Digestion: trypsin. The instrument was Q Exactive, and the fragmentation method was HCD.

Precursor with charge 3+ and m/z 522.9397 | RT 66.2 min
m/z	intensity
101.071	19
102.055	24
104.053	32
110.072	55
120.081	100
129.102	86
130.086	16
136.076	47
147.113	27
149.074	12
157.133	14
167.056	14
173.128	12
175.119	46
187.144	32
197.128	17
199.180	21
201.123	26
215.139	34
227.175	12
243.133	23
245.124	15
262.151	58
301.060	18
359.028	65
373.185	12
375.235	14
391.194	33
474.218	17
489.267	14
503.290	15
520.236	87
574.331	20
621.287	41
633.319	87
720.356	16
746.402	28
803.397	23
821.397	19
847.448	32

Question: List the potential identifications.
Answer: {"KTEDFVTLLEESR": 0.99}

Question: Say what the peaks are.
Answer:
| m/z | ion |
|---|---|
| 102.055 | immonium E |
| 120.081 | immonium F |
| 173.128 | internal VT-CO |
| 175.119 | y1 |
| 187.144 | internal TL-CO |
| 197.128 | internal TL-H2O |
| 199.180 | internal LL-CO |
| 201.123 | internal VT |
| 215.139 | internal TL |
| 227.175 | internal LL |
| 243.133 | internal LE |
| 245.124 | y2-NH3 |
| 262.151 | y2 |
| 373.185 | y3-H2O |
| 391.194 | y3 |
| 474.218 | b4 |
| 520.236 | y4 |
| 621.287 | b5 |
| 633.319 | y5 |
| 720.356 | b6 |
| 746.402 | y6 |
| 803.397 | b7-H2O |
| 821.397 | b7 |
| 847.448 | y7 |

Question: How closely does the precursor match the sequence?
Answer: The theoretical m/z is 522.9385, which gives an error of +2.3 ppm.

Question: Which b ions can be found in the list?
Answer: b4, b5, b6 and b7.

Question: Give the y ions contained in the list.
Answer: y1, y2, y3, y4, y5, y6 and y7.

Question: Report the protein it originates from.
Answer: Ctr9, isoform A (Ctr9, Q7K0X3), residues 55 to 67.